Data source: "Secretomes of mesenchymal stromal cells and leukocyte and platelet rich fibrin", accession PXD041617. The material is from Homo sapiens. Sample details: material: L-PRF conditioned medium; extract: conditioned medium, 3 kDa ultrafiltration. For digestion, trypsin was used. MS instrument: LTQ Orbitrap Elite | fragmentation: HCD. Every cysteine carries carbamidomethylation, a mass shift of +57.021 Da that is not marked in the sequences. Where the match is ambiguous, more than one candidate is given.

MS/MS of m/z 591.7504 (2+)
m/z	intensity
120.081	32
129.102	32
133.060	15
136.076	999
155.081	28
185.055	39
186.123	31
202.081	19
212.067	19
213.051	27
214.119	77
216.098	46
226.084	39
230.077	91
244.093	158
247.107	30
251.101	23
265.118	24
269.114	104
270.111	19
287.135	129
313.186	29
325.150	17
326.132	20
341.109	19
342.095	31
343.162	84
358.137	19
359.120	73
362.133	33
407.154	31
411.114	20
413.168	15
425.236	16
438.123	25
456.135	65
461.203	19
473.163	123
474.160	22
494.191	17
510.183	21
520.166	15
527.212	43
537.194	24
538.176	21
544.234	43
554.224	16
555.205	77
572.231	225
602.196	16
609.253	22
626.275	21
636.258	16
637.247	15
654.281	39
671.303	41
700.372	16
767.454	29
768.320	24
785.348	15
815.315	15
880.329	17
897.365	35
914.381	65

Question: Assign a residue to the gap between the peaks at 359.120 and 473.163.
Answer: Subtraction gives 114.043, which matches the residue mass of asparagine (N) (114.043).

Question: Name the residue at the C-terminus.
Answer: It is serine (S).

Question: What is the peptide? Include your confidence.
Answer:
1) DNENVVNEYS | 0.99

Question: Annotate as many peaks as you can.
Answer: 136.076: immonium Y, 186.123: int(NV-28), 202.081: a2, 212.067: b2-18, 213.051: b2-17, 214.119: int(NV), 216.098: int(NE-28), 226.084: int(NE-18), 230.077: b2, 244.093: int(NE), 251.101: y2-18, 269.114: y2, 313.186: int(NVV), 325.150: int(ENV-18), 341.109: b3-18, 342.095: b3-17, 343.162: int(ENV), 358.137: int(NEN), 359.120: b3, 407.154: int(NEY), 456.135: b4-17, 473.163: b4, 494.191: y4-18, 544.234: a5, 554.224: b5-18, 555.205: b5-17, 572.231: b5, 671.303: b6, 768.320: b7-17, 785.348: b7, 897.365: b8-17, 914.381: b8